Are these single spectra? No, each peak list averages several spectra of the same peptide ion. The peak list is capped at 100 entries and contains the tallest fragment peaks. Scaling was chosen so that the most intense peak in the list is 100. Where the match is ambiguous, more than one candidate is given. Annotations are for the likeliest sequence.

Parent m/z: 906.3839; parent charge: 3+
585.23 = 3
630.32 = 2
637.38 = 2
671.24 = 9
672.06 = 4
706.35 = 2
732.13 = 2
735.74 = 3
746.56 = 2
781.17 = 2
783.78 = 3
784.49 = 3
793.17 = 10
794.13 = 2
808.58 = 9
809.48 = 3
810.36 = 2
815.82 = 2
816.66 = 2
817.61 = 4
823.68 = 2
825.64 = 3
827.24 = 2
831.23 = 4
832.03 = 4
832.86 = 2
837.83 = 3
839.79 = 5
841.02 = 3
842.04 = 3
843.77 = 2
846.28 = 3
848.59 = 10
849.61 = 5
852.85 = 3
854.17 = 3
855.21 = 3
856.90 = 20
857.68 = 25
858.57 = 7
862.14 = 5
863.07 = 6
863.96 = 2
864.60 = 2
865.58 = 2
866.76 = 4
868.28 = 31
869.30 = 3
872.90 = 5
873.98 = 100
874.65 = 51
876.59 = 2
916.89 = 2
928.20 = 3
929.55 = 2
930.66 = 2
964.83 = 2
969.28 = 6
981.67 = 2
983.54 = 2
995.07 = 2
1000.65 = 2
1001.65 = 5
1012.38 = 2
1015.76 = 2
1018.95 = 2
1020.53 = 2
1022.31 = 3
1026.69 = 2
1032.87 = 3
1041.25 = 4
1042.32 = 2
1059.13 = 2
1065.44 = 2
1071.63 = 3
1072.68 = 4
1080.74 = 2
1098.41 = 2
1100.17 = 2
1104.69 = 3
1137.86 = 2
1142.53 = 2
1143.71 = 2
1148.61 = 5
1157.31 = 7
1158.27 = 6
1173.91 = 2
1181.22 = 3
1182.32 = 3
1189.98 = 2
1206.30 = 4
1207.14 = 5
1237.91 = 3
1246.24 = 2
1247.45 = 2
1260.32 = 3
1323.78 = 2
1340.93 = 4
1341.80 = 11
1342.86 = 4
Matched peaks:
  983.54 y7+
  637.38 b5+
  868.28 b15++
  671.24 b17+++
  857.68 b21+++ or y21-H2O+++
  873.98 parent-H3PO4+++
Match: KLS[+79.9663]IDKGQYSNMDSSNYFHDC[+57.0215]K
Chance of being right: 80%
Other candidates: KLSIDKGQYS[+79.9663]NMDSSNYFHDC[+57.0215]K (confidence 10%)
Positional isomers that this scan does not fully resolve.

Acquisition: Taxon: Plasmodium falciparum. The method of fragmentation was CID. Fragment masses are of low resolution, good to about 0.5 m/z.